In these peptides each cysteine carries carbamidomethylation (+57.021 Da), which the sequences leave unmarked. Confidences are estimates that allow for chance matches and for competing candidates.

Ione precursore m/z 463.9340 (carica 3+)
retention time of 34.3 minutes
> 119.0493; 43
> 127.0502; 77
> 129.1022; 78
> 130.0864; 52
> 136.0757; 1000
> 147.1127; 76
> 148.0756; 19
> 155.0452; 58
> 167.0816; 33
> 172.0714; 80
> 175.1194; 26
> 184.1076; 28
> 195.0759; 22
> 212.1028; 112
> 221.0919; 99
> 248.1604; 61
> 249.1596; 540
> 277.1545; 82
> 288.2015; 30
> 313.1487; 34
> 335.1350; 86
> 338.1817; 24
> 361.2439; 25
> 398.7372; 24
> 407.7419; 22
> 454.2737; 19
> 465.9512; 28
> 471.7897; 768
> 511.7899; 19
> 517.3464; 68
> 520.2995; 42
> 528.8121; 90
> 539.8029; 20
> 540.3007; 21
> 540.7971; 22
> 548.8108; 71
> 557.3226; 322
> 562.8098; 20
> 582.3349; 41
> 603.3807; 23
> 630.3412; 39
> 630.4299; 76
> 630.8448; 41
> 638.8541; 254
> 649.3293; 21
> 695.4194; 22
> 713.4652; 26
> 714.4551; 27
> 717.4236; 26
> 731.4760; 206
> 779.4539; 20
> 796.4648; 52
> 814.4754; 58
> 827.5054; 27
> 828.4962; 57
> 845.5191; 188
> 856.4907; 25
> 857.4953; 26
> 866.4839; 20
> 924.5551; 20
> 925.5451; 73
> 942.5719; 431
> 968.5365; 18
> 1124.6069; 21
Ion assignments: y1 147.1127 | y2 248.1604 | y3 361.2439 | y4 517.3464 | y5 630.4299 | y6 731.4760 | y7 845.5191 | y8 942.5719 | y8 2+ 471.7897 | y9 2+ 528.8121 | y10 2+ 557.3226 | y11 2+ 638.8541 | b2 277.1545 | y1-H2O 129.1022 | y1-NH3 130.0864 | y6-H2O 713.4652 | y6-NH3 714.4551 | y7-H2O 827.5054 | y7-NH3 828.4962 | y8-H2O 924.5551 | y8-NH3 925.5451 | y9-NH3 2+ 520.2995 | y10-NH3 2+ 548.8108 | y11-NH3 2+ 630.3412 | b10-H2O 2+ 562.8098 | a2 249.1596 | int GN 172.0714 | int NP-CO 184.1076 | int NP 212.1028 | int YG 221.0919 | int PNT 313.1487 | int YGN 335.1350 | int PNTLR 582.3349 | int PNTLRL 695.4194 | imm Y 136.0757 | y11-NH3 2+ 13C 630.8448
What it could be: {"LYGNPNTLRLTK": "almost certain"}
Calculated monoisotopic mass: 1388.7776 Da
Error: +1.8 ppm
Intensity explained: 87%
Bond coverage: 11 of 11
Organism: Homo sapiens

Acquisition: Source species: Homo sapiens. Digestion protease: trypsin. Ion dissociation was performed by HCD.